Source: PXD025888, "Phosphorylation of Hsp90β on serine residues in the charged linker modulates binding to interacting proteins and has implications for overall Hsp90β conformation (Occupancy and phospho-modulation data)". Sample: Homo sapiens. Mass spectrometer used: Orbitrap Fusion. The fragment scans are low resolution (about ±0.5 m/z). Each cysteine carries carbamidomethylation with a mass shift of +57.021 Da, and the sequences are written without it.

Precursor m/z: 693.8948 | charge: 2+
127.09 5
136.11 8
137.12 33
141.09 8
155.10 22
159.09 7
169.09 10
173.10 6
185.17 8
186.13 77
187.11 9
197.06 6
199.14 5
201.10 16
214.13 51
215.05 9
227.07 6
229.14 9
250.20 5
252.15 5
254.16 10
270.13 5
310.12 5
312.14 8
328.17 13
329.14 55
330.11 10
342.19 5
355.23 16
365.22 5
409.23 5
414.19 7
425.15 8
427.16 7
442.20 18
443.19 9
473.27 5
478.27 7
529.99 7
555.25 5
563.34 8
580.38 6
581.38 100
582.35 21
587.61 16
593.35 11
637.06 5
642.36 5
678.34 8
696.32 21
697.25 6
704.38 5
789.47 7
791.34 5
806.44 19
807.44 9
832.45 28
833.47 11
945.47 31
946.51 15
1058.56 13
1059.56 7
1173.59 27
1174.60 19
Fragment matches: 155.10 = y1 | 254.16 = y2 | 355.23 = y3 | 581.38 = y5 | 696.32 = y6 | 832.45 = y7 | 945.47 = y8 | 473.27 = y8^2 | 1058.56 = y9 | 529.99 = y9^2 | 1173.59 = y10 | 587.61 = y10^2 | 637.06 = y11^2 | 214.13 = b2 | 329.14 = b3 | 442.20 = b4 | 555.25 = b5 | 806.44 = b7 | 137.12 = y1-18 | 563.34 = y5-18 | 678.34 = y6-18 | 197.06 = b2-17 | 312.14 = b3-17 | 425.15 = b4-17 | 789.47 = b7-17 | 186.13 = a2 | 414.19 = a4 | 582.35 = y5 13C | 697.25 = y6 13C | 807.44 = b7 13C | 833.47 = y7 13C | 946.51 = y8 13C | 1059.56 = y9 13C | 1174.60 = y10 13C
Candidates:
1) NVDILK[Label:13C(6)15N(2)]DPETVK[Label:13C(6)15N(2)] 99%
Chemical formula: C48[13C]12H103N11[15N]4O21; Calculated monoisotopic mass: 1385.7737 Da; Intensity explained: 76%; Order taken from the database: P8-E9